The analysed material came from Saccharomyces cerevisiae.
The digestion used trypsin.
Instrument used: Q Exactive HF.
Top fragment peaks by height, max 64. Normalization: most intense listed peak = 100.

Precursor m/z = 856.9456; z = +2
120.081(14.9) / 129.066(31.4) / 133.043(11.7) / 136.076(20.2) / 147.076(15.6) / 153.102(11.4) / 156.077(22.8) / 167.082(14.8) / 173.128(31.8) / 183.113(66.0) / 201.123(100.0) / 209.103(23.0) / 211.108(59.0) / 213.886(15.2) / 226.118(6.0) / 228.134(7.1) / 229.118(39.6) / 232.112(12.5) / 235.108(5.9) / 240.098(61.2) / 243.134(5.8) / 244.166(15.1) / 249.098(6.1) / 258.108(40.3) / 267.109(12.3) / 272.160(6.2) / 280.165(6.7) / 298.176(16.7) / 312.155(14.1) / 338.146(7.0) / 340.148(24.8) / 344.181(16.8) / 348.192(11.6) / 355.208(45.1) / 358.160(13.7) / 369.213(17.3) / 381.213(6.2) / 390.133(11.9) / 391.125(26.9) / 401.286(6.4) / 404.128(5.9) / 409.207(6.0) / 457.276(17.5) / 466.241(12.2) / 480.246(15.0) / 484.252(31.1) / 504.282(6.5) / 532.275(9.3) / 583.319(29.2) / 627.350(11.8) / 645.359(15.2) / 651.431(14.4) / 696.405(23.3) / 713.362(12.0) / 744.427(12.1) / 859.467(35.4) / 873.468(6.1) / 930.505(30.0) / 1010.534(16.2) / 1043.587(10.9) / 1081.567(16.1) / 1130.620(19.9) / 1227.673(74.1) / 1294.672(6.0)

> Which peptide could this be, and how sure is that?
EVEQPSLAYLVEHAK [high, 99%]

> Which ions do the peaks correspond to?
136.076 → imm(Y)
201.123 → a2
209.103 → internal HA
211.108 → b2-H2O
226.118 → internal QP
229.118 → b2
235.108 → internal AY
240.098 → internal EQ-H2O
249.098 → internal EH-H2O
258.108 → internal EQ
267.109 → internal EH
272.160 → internal SLA
280.165 → internal PSL-H2O
298.176 → internal PSL
338.146 → internal EHA
340.148 → b3-H2O
348.192 → internal LAY
355.208 → y3
358.160 → b3
369.213 → internal PSLA
466.241 → y4-H2O
484.252 → y4
532.275 → internal PSLAY
583.319 → y5
645.359 → internal PSLAYL
696.405 → y6
859.467 → y7
930.505 → y8
1043.587 → y9
1130.620 → y10
1227.673 → y11

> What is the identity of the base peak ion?
Peak at m/z 201.123, assigned a2: the first 2 residues (EV), charge 1+, minus CO.

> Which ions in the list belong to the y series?
y3, y4, y5, y6, y7, y8, y9, y10 and y11.

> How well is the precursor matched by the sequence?
theoretical_mz=856.9463; error=-0.8 ppm.

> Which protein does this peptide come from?
Nuclear migration protein NUM1 (NUM1, Q00402), residues 724 to 738.